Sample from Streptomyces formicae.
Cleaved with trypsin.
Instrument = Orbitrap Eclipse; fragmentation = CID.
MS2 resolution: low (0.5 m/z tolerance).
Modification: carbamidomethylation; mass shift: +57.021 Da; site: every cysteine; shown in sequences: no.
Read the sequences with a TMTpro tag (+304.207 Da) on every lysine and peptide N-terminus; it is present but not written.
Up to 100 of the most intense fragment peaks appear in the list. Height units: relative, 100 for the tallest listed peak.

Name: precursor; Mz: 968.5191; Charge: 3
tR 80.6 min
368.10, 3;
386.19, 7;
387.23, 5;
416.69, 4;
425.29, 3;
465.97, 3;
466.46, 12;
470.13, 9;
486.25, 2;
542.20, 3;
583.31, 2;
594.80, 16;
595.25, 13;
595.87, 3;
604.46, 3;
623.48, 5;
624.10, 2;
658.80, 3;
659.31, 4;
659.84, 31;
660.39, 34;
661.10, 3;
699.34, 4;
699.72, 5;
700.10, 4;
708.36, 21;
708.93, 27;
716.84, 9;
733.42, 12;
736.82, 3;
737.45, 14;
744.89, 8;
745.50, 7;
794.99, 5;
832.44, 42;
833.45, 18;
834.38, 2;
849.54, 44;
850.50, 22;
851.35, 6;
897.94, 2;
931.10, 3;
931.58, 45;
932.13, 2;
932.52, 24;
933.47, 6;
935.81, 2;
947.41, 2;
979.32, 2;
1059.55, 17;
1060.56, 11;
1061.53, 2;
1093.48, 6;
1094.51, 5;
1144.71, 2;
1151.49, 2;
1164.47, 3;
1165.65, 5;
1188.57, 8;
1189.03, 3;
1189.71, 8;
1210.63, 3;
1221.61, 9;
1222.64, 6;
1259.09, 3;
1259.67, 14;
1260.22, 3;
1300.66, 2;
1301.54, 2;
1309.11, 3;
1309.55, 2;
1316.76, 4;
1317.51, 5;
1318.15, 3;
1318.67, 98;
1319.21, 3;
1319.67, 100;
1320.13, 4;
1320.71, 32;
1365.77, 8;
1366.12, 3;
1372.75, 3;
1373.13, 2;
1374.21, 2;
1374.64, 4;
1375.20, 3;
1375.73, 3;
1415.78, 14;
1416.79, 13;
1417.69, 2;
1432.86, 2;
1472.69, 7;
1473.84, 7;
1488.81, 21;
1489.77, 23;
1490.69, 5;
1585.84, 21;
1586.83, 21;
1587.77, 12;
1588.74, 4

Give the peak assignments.
486.25 (y4) | 623.48 (y5) | 849.54 (y7) | 425.29 (y7++) | 1093.48 (y9) | 1221.61 (y11) | 1318.67 (y12) | 659.84 (y12++) | 716.84 (y13++) | 1488.81 (y14) | 744.89 (y14++) | 604.46 (b3) | 733.42 (b4) | 832.44 (b5) | 931.58 (b6) | 466.46 (b6++) | 1059.55 (b7) | 1188.57 (b8) | 594.80 (b8++) | 1316.76 (b9) | 1415.78 (b10) | 1472.69 (b11) | 1585.84 (b12) | 1259.09 (b21++) | 708.36 (b10++ or y13-NH3++) | 833.45 (b5 M+1) | 850.50 (y7 M+1) | 1060.56 (b7 M+1) | 1222.64 (y11 M+1) | 1416.79 (b10 M+1) | 1473.84 (b11 M+1) | 1489.77 (y14 M+1) | 1586.83 (b12 M+1)

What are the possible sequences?
LADEVVQEQVGLPGAEDPEHVVLR
Est. probability: 99%

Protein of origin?
Uncharacterized protein (KY5_4364, A0A291QCN0), residues 416 to 439.